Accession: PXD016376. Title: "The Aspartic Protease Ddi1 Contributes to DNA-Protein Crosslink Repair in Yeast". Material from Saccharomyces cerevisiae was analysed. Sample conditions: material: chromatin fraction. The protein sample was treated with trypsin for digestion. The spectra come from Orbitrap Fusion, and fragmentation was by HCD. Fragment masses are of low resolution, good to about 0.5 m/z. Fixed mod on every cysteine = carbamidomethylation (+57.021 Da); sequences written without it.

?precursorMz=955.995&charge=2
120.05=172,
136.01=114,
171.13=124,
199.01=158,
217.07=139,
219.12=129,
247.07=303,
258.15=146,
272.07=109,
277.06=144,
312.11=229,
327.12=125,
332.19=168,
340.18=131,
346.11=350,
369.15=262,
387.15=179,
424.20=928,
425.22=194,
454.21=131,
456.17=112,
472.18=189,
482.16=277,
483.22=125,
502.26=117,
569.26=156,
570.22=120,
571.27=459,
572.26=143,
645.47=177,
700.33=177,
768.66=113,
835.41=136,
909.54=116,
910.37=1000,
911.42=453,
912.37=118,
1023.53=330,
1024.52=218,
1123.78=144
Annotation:
- imm F, 120.05
- b2-H2O, 199.01
- b2, 217.07
- b3-H2O, 312.11
- y3, 327.12
- b4-H2O, 369.15
- b4, 387.15
- y4, 424.20
- y4 13C, 425.22
- a5, 472.18
- b5-H2O, 482.16
- b6-H2O, 569.26
- y5, 571.27
- y5 13C, 572.26
- y6, 700.33
- y8, 910.37
- y8 13C, 911.42
- y9, 1023.53
- y9 13C, 1024.52
Sequence: ESLGLSSDVLPLEFPGDK(+8)
Est. probability: 0.90
PTMs: a heavy SILAC label on K18
Formula: C79[13C]6H135N17[15N]2O30
Calculated monoisotopic mass: 1909.9764 Da
Bond coverage: 8 of 17
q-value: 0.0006
Stretches of unproven order: E1-S2, L3-G4, L5-V9, P11-L12, G16-K18